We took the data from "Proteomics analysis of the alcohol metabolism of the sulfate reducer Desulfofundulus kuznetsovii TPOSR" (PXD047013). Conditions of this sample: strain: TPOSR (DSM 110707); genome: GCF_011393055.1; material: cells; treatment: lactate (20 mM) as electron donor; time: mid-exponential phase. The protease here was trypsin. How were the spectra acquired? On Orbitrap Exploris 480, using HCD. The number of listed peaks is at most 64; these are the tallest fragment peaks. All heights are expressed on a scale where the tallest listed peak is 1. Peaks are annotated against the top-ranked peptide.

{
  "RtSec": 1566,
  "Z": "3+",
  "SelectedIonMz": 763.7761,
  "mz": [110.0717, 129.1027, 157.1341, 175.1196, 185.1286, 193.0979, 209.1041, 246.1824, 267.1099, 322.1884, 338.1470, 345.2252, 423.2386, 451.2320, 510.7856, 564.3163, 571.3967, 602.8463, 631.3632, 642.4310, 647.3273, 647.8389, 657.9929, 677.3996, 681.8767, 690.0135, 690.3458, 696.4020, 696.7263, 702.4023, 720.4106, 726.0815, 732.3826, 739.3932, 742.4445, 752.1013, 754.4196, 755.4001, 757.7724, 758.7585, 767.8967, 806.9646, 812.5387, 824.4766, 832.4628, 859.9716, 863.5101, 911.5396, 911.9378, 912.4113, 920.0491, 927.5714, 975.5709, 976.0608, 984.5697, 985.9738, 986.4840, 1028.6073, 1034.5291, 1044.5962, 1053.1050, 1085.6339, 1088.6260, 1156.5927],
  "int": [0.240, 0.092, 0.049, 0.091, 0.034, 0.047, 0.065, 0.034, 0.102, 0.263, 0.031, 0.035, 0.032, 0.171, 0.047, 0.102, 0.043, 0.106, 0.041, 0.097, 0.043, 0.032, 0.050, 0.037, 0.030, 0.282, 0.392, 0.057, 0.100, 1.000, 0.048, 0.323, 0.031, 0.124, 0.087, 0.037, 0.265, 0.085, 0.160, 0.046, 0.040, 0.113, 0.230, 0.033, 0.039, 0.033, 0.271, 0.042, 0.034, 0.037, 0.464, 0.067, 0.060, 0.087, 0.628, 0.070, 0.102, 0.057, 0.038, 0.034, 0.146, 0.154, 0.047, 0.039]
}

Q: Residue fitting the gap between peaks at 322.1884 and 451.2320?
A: A gap of 129.0436 fits glutamate (E), residue mass 129.0426.

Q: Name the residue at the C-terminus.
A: Arginine, symbol R.

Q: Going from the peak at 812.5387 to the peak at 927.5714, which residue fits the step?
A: The gap is 115.0327, which matches aspartate (D), residue mass 115.0269.

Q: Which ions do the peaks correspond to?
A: 702.4023 (y19(3+)); 984.5697 (y18(2+)); 920.0491 (y17(2+)); 726.0815 (y20(3+)); 863.5101 (y16(2+)); 322.1884 (b3); 110.0717 (Imm-H); 812.5387 (y8); 451.2320 (b4); 757.7724 (precursor-18(3+)); 1085.6339 (y11); 1053.1050 (y19(2+)); 739.3932 (b13(2+)); 806.9646 (y15(2+)); 602.8463 (b10(2+)); 564.3163 (b5); 267.1099 (int HE); 642.4310 (y6); 175.1196 (y1); 976.0608 (y18-17(2+)); 742.4445 (y14(2+)); 927.5714 (y9); 209.1041 (int AH); 975.5709 (y18-18(2+)); 1028.6073 (y10); 157.1341 (a2); 1088.6260 (y20(2+)); 571.3967 (y5); 911.5396 (y17-17(2+)); 631.3632 (b11(2+)); 767.8967 (b14(2+)); 677.3996 (b6); 345.2252 (y3); 185.1286 (b2); 1044.5962 (y19-17(2+)); 859.9716 (b16(2+)); 423.2386 (a4); 338.1470 (int AHE); 681.8767 (b12(2+))

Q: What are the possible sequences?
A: IAHEIIERNKGTDGLALIGIR
Certainty: 0.99
Also possible: -